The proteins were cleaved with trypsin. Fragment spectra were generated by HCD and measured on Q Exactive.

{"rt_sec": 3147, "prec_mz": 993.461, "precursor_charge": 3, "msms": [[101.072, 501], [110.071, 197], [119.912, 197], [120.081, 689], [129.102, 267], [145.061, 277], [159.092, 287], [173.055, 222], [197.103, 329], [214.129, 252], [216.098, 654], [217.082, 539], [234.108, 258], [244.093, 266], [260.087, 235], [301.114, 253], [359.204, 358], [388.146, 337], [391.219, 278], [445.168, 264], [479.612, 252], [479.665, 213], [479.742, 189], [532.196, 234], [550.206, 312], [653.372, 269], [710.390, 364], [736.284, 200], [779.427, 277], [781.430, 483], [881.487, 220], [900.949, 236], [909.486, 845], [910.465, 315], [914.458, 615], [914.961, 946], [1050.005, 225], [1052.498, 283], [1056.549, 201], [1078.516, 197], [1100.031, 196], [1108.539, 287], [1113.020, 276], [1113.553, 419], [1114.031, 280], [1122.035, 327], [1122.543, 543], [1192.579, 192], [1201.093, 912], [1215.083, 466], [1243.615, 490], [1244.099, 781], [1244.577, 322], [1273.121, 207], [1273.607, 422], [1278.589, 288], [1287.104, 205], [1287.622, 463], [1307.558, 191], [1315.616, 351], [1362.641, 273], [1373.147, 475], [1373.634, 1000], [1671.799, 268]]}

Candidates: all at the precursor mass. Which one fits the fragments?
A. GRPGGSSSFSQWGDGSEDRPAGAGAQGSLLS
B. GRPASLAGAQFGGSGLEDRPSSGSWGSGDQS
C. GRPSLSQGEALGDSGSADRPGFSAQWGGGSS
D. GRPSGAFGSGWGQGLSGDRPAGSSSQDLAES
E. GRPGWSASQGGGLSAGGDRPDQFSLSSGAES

GRPASLAGAQFGGSGLEDRPSSGSWGSGDQS, labeled B.

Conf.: confident
Annotated peaks:
mz,ion
914.961,b19²⁺+i
909.486,b10
120.081,immonium F
216.098,y2-H2O
914.458,b19²⁺
1122.543,b24²⁺+i
217.082,y2-NH3
101.072,immonium Q
781.430,b9
1373.147,b29²⁺
1215.083,b25²⁺
710.390,b8
1315.616,b28²⁺
388.146,y4-H2O
197.103,b2-NH3
1122.035,b24²⁺
550.206,y6
1278.589,b27-NH3²⁺
159.092,immonium W
391.219,b9²⁺
145.061,GS internal
1113.020,b24-H2O²⁺
653.372,b7
1671.799,b18
244.093,DQ internal
234.108,y2
301.114,GDQ internal
214.129,b2
260.087,SGD internal
532.196,y6-H2O
1050.005,b22²⁺
173.055,GD internal
881.487,a10
1287.104,b27²⁺
1056.549,b11
736.284,y7
1078.516,b23²⁺
1307.558,y13